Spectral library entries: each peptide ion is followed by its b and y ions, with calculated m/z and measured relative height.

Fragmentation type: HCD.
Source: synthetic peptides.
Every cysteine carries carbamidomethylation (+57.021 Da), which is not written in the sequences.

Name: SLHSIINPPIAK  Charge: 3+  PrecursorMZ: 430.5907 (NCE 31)
147.113 100 [y1]
201.123 52 [b2]
218.150 33 [y2]
263.173 35 [y5^2+]
331.234 36 [y3]
338.182 6 [b3]
383.216 2 [b7^2+]
425.214 5 [b4]
428.287 29 [y4]
525.340 41 [y5]
538.298 23 [b5]
639.382 7 [y6]
651.382 18 [b6]
765.425 8 [b7]

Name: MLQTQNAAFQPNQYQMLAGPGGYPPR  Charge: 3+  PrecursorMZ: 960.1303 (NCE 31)
175.119 59 [y1]
245.132 20 [b2]
369.224 90 [y3]
372.195 22 [y7^2+]
373.190 21 [b3]
400.706 8 [y8^2+]
474.238 4 [b4]
492.767 5 [y10^2+]
558.287 6 [y11^2+]
589.309 5 [y5]
716.340 17 [b6]
743.383 88 [y7]
787.377 21 [b7]
800.405 100 [y8]
858.414 15 [b8]
871.442 84 [y9]
984.526 43 [y10]
1005.482 18 [b9]
1082.026 14 [y20^2+]
1115.567 19 [y11]
1133.541 15 [b10]
1243.625 15 [y12]
1344.636 1 [b12]
1406.688 4 [y13]
1648.790 4 [y15]

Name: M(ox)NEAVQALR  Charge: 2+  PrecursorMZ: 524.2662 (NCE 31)
175.119 39 [y1]
244.153 4 [y4^2+]
262.086 42 [b2]
288.203 7 [y2]
359.240 35 [y3]
391.128 17 [b3]
393.727 17 [y7^2+]
462.165 20 [b4]
487.299 47 [y4]
561.234 2 [b5]
586.367 66 [y5]
657.404 100 [y6]
786.447 29 [y7]
900.490 8 [y8]

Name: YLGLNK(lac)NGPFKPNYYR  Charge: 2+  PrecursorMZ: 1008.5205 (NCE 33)
175.119 21 [y1]
277.155 17 [b2]
334.176 32 [b3]
338.182 10 [y2]
501.246 6 [y3]
561.303 5 [b5]
615.289 3 [y4]
628.315 3 [y10^2+]
712.341 100 [y5]
761.419 5 [b6]
785.394 3 [y12^2+]
840.436 15 [y6]
875.462 4 [b7]
987.505 5 [y7]
1084.557 13 [y8]
1141.579 23 [y9]
1255.622 19 [y10]
1455.738 7 [y11]
1569.781 7 [y12]

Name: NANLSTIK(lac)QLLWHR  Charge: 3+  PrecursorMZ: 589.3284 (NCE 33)
175.119 55 [y1]
186.087 60 [b2]
300.130 27 [b3]
306.174 4 [y4^2+]
312.178 60 [y2]
413.214 9 [b4]
457.751 10 [b8^2+]
498.257 100 [y3]
526.804 25 [y7^2+]
583.346 18 [y8^2+]
611.341 66 [y4]
633.870 20 [y9^2+]
677.385 48 [y10^2+]
714.378 4 [b7]
724.425 63 [y5]
733.928 18 [y11^2+]
790.949 12 [y12^2+]
796.433 4 [b13^2+]
826.468 6 [y13^2+]
852.484 89 [y6]
914.494 29 [b8]
1052.600 95 [y7]
1165.684 27 [y8]
1266.732 24 [y9]
1268.721 4 [b11]
1353.764 33 [y10]

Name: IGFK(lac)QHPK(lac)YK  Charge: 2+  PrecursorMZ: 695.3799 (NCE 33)
147.113 29 [y1]
171.113 6 [b2]
310.176 23 [y2]
510.292 9 [y3]
536.793 29 [y7^2+]
607.345 100 [y4]
610.327 19 [y8^2+]
638.838 42 [y9^2+]
744.404 28 [y5]
783.415 26 [b6]
872.462 27 [y6]
1072.579 34 [y7]
1276.668 17 [y9]

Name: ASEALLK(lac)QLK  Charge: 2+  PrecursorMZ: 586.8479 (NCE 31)
147.113 100 [y1]
260.197 12 [y2]
288.119 65 [b3]
351.231 17 [y5^2+]
359.156 53 [b4]
388.255 34 [y3]
472.240 27 [b5]
585.324 13 [b6]
701.456 95 [y5]
785.440 3 [b7]
814.540 46 [y6]
885.577 47 [y7]
1014.619 17 [y8]
1101.651 9 [y9]

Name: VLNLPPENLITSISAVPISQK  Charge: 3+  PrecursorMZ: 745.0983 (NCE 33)
147.113 11 [y1]
181.605 3 [y3^2+]
213.160 20 [b2]
275.171 6 [y2]
286.674 2 [y5^2+]
327.203 59 [b3]
362.203 26 [y3]
440.287 16 [b4]
475.287 2 [y4]
537.340 3 [b5]
572.340 100 [y5]
671.409 17 [y6]
742.446 19 [y7]
763.435 4 [b7]
829.478 57 [y8]
877.478 14 [b8]
897.504 30 [y17^2+]
942.562 9 [y9]
990.562 18 [b9]
1029.594 9 [y10]
1103.646 3 [b10]
1130.642 19 [y11]
1243.726 2 [y12]
1291.726 2 [b12]

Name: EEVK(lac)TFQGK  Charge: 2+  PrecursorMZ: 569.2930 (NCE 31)
147.113 16 [y1]
204.134 53 [y2]
240.134 1 [y4^2+]
259.092 44 [b2]
330.166 2 [b5^2+]
332.193 25 [y3]
358.161 7 [b3]
390.716 19 [y6^2+]
440.250 27 [y7^2+]
479.261 44 [y4]
558.277 2 [b4]
580.309 100 [y5]
659.325 2 [b5]
780.425 71 [y6]
879.493 34 [y7]
934.452 1 [b7]
1008.536 1 [y8]

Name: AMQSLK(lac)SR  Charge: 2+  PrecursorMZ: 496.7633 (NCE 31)
175.119 19 [y1]
203.085 32 [b2]
262.151 27 [y2]
288.179 2 [y4^2+]
331.143 6 [b3]
331.695 1 [y5^2+]
395.725 4 [y6^2+]
418.175 3 [b4]
461.245 2 [y7^2+]
462.267 30 [y3]
531.260 1 [b5]
575.351 22 [y4]
662.383 100 [y5]
790.442 75 [y6]
921.482 2 [y7]

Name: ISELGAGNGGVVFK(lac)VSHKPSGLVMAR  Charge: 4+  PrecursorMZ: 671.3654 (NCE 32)
175.119 15 [y1]
201.123 27 [b2]
246.156 6 [y2]
295.178 1 [y5^2+]
330.166 100 [b3]
367.205 1 [y7^2+]
415.731 6 [y8^2+]
443.250 11 [b4]
479.779 13 [y9^2+]
500.271 1 [b5]
543.636 8 [y14^3+]
548.308 3 [y10^2+]
576.659 7 [y15^3+]
589.349 3 [y5]
591.824 12 [y11^2+]
628.330 3 [b7]
641.358 6 [y12^2+]
646.370 4 [y6]
685.710 4 [y19^3+]
704.718 19 [y20^3+]
728.397 4 [y21^3+]
733.403 6 [y7]
736.399 20 [b22^3+]
741.417 16 [y13^2+]
747.404 6 [y22^3+]
785.099 11 [y23^3+]
794.422 1 [b16^2+]
814.951 74 [y14^2+]
830.455 35 [y8]
856.416 3 [b10]
857.123 2 [y25^3+]
864.485 77 [y15^2+]
914.019 14 [y16^2+]
942.530 15 [y17^2+]
955.484 4 [b11]
958.550 9 [y9]
971.041 22 [y18^2+]
975.526 32 [b19^2+]
1028.062 3 [y19^2+]
1047.553 8 [b21^2+]
1056.573 20 [y20^2+]
1092.091 3 [y21^2+]
1095.609 4 [y10]
1120.602 7 [y22^2+]
1182.641 3 [y11]
1281.710 1 [y12]

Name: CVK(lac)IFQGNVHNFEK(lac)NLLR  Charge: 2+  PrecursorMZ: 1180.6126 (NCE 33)
175.119 60 [y1]
288.203 17 [y2]
515.330 30 [y4]
715.446 48 [y5]
844.489 20 [y6]
991.557 38 [y7]
1105.600 70 [y8]
1242.659 100 [y9]
1341.727 26 [y10]
1455.770 26 [y11]
1512.792 92 [y12]
1640.850 56 [y13]
1787.919 75 [y14]
1901.003 21 [y15]